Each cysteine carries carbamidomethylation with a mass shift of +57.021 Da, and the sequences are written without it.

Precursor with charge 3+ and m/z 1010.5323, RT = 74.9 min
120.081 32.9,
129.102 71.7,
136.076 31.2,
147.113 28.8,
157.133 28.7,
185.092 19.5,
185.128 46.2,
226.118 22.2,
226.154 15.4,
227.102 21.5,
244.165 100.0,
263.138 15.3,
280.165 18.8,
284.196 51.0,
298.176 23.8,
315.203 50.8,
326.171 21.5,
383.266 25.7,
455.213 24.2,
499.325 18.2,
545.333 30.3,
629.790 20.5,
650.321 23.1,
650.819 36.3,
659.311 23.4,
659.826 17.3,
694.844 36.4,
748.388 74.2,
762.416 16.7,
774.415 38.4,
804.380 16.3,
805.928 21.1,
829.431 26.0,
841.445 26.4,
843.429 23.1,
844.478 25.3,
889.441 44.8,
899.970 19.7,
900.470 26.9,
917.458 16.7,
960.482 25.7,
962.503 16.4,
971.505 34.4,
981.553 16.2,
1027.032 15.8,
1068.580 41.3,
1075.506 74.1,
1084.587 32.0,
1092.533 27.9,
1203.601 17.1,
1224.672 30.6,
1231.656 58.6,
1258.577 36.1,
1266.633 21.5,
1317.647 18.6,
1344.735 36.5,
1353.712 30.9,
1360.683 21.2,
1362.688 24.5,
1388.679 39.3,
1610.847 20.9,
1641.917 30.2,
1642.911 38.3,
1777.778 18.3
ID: LREIFDDADKNAPSIIFIDEIDAIAPK
Certainty: very high, 99%
Modifications: none | Formula: C137H217N33O44 | Error: -0.2 ppm | Bonds covered: 15 of 26 | Precursor neutral mass: 3028.575 Da | Residues whose order the peaks leave open: L1-D6, P13-I15, D19-D22, A23-I24
What each peak is: [(147.113, "y1"), (244.165, "y2"), (315.203, "y3"), (499.325, "y5"), (971.505, "y9"), (1084.587, "y10"), (1231.656, "y11"), (1344.735, "y12"), (1641.917, "y15"), (774.415, "b6"), (889.441, "b7"), (960.482, "b8"), (1075.506, "b9"), (1203.601, "b10"), (1317.647, "b11"), (1388.679, "b12"), (694.844, "b12²⁺"), (843.429, "b15²⁺"), (899.970, "b16²⁺"), (129.102, "y1-H2O"), (226.154, "y2-H2O"), (298.176, "y3-NH3"), (650.321, "b11-H2O²⁺"), (650.819, "b11-NH3²⁺"), (1360.683, "a12"), (157.133, "int AI-CO"), (185.092, "int PS"), (185.128, "int AI"), (120.081, "immonium F"), (900.470, "b16²⁺ M+1"), (1642.911, "y15 M+1")]

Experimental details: Sample conditions: organism: Metallosphaera javensis; material: whole cells; treatment: none (host monoculture). Enzyme: trypsin. Spectra were recorded on Orbitrap Exploris 480 using HCD fragmentation.